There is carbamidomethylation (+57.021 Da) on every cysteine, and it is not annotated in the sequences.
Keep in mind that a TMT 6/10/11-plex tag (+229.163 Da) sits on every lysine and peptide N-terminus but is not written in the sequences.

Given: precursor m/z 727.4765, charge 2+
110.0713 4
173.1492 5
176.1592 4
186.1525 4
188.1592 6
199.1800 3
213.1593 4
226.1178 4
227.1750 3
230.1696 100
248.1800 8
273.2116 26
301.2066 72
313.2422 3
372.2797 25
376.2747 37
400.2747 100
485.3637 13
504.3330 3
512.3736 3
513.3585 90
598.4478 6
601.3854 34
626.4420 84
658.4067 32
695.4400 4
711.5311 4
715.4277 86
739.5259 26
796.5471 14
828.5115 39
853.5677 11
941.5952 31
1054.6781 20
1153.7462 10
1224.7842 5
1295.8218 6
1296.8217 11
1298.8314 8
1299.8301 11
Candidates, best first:
* AVILIGGPQK (99%)
PTMs: only the fixed ones | Chemical formula: C62[13C]8H122N14[15N]2O16 | Precursor error: -3.4 ppm | Matched intensity: 91% | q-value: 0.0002 | Protein match: Mannose-1-phosphate guanylyltransferase regulatory subunit alpha (Gmppa, Q922H4) | Protein's organism: Mus musculus
Fragment assignments:
mz,ion
230.17,intact tag
400.27,b2
513.36,b3
715.43,y5
626.44,b4
301.21,b1
828.51,y6
376.27,y1
601.39,y3
658.41,y4
941.60,y7
739.53,b5
273.21,a1
372.28,a2
1054.68,y8
796.55,b6
485.36,a3
853.57,b7
1153.75,y9
598.45,a4
226.12,PQ internal
213.16,VI internal
711.53,a5
504.33,y2
227.18,IL internal
199.18,IL-CO internal

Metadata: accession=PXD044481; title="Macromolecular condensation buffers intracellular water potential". Origin (species): Mus musculus. The peptides come from proteins digested with trypsin. Instrument: Q Exactive (fragmentation by HCD).